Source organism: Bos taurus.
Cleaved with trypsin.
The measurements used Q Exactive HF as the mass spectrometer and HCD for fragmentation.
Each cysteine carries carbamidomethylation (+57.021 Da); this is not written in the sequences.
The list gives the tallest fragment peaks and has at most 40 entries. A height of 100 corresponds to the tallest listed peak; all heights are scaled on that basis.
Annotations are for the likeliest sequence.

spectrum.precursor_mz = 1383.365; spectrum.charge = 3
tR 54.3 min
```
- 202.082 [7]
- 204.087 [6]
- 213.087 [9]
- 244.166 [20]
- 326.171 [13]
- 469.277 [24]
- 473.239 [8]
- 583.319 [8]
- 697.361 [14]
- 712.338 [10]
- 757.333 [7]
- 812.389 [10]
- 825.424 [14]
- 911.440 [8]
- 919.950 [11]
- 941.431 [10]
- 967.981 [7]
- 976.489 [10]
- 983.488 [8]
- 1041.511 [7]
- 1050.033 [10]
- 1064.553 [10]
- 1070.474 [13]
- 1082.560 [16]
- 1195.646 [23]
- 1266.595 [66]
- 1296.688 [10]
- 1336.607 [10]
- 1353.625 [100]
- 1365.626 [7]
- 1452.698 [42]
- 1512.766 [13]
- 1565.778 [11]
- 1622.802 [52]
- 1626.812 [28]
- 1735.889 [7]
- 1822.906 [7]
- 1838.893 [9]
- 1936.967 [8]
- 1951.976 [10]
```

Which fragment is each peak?
y2 +PK	244.166
y4 +PQ	469.277
y5 +N	583.319
y6 +N	697.361
y7 +D	812.389
y8 +E	941.431
y9 +E	1070.474
y11 +PV	1266.595
y12 +S	1353.625
y13 +V	1452.698
y14 +L	1565.778
y15 +G	1622.802
y16 +I	1735.889
y17 +S	1822.906
y18 +N	1936.967
b6	712.338
b7 +L	825.424
b9 +GT	983.488
b10 +V	1082.560
b11 +L	1195.646
b12 +T	1296.688
b14 +TD	1512.766
b15 +N	1626.812
b17 +PD	1838.893
b17²⁺	919.950
b18 +L	1951.976
b18²⁺	976.489
b19²⁺ +F	1050.033
y12-NH3	1336.607
b10-H2O	1064.553
b17-NH3²⁺	911.440
b18-NH3²⁺	967.981
b19-NH3²⁺	1041.511
NS internal	202.082
PD internal	213.087
PDL internal	326.171
PDLF internal	473.239

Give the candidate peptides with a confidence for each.
ALNEFHLGTVLTTDNPDLFINSIGLVSPVEEDNNPQPK (very strong, 99%)

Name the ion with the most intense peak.
What appears at m/z 1353.625 is y12, namely the last 12 residues (SPVEEDNNPQPK), charge 1+.

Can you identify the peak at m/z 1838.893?
That peak, m/z 1838.893, is b17: the first 17 residues (ALNEFHLGTVLTTDNPD), charge 1+.